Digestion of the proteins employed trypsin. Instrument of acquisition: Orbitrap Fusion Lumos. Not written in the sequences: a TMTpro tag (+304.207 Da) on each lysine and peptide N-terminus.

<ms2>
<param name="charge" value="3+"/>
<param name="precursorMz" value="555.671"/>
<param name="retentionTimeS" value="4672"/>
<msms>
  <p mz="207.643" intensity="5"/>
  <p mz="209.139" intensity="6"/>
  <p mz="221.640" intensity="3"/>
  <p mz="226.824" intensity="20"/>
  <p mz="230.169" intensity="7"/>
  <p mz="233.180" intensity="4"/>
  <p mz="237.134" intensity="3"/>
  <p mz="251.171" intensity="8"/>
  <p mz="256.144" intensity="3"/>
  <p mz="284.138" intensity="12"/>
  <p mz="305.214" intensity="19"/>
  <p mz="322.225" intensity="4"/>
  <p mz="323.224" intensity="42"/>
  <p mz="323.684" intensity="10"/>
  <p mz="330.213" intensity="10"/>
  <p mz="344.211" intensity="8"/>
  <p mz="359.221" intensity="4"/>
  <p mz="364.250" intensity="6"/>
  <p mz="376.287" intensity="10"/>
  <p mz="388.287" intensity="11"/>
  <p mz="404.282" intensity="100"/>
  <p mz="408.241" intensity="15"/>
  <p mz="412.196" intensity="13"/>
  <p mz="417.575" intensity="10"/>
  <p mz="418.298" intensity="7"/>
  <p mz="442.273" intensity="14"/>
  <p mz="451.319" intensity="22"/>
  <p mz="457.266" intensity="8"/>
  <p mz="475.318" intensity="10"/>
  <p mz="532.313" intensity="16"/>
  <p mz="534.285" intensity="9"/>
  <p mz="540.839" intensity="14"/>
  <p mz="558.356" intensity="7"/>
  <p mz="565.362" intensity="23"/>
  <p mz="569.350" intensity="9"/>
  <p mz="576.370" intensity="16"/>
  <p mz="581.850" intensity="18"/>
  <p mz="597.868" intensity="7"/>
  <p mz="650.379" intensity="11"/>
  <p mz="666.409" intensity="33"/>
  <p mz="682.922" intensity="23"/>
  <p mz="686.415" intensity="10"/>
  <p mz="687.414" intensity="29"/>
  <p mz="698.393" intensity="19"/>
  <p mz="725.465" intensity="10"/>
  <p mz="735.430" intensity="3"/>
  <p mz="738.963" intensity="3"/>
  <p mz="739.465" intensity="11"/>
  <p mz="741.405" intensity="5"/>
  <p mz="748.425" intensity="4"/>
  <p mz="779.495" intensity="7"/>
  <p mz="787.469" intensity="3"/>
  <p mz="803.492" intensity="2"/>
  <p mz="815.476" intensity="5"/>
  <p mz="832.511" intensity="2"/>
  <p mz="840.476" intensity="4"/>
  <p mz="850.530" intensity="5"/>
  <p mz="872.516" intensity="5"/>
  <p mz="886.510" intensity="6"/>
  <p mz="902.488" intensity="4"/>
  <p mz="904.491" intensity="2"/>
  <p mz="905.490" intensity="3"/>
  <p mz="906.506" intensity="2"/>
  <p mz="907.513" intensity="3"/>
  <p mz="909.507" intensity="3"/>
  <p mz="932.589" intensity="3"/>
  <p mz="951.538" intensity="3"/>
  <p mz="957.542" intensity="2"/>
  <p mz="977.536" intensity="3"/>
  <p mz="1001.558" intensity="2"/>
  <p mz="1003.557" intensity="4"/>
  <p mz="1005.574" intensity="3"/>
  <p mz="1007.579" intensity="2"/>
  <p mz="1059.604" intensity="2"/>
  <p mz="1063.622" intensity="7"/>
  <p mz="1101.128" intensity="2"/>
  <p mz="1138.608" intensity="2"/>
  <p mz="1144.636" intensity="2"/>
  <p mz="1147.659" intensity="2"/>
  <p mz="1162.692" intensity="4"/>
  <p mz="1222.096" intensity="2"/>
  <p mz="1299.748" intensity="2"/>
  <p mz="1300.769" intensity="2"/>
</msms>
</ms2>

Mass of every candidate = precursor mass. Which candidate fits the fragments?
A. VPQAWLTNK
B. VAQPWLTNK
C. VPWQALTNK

C. Matched ions (b and y): 6 for A, 7 for B and 9 for C.

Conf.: 99%
Fragment assignments:
b1: 404.282
y3: 666.409
b3: 687.414
y2: 565.362
y1: 451.319
cleaved tag: 305.214
PWQ internal: 412.196
a1: 376.287
y4: 779.495
b5: 886.510
b4: 815.476
y5: 850.530